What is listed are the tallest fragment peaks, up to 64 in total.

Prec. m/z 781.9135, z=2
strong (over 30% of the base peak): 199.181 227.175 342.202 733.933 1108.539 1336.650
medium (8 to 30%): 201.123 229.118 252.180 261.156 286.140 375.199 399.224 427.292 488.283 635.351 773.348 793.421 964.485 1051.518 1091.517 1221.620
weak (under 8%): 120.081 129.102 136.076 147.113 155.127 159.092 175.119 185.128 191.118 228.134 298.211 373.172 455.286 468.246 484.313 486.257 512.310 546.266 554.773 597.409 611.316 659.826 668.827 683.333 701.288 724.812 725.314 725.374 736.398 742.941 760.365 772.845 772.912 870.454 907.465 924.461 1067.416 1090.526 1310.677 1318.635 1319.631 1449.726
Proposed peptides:
  IIDLGSGNGTFLNNK (prob. 0.99)
Calculated mass: 1561.8100 Da | Precursor error: +1.6 ppm | Explained intensity: 81% | Backbone bonds with an ion: 14 of 14 | Measured neutral mass: 1561.812 Da
Identified fragments: {"147.113": "y1", "261.156": "y2", "375.199": "y3", "488.283": "y4", "635.351": "y5", "736.398": "y6", "793.421": "y7", "907.465": "y8", "964.485": "y9", "1051.518": "y10", "1108.539": "y11", "554.773": "y11(2+)", "1221.620": "y12", "611.316": "y12(2+)", "1336.650": "y13", "668.827": "y13(2+)", "1449.726": "y14", "725.374": "y14(2+)", "227.175": "b2", "342.202": "b3", "455.286": "b4", "512.310": "b5", "129.102": "y1-H2O", "1090.526": "y11-H2O", "1091.517": "y11-NH3", "1318.635": "y13-H2O", "1319.631": "y13-NH3", "659.826": "y13-H2O(2+)", "199.181": "a2", "427.292": "a4", "484.313": "a5", "772.912": "parent-H2O(2+)", "201.123": "internal ID-CO", "228.134": "internal LN", "229.118": "internal ID", "286.140": "internal DLG", "373.172": "internal DLGS", "399.224": "internal IDLG", "120.081": "imm(F)"}

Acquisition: The sample was sourced from Homo sapiens. Sample conditions: material: cells; strain: 143B.TK- and its rho0 derivative (mixed); method: SILAC labelling, Q Exactive; silac mix: rho0 cells versus parental 143B.TK- cells. The peptide ions were fragmented by HCD.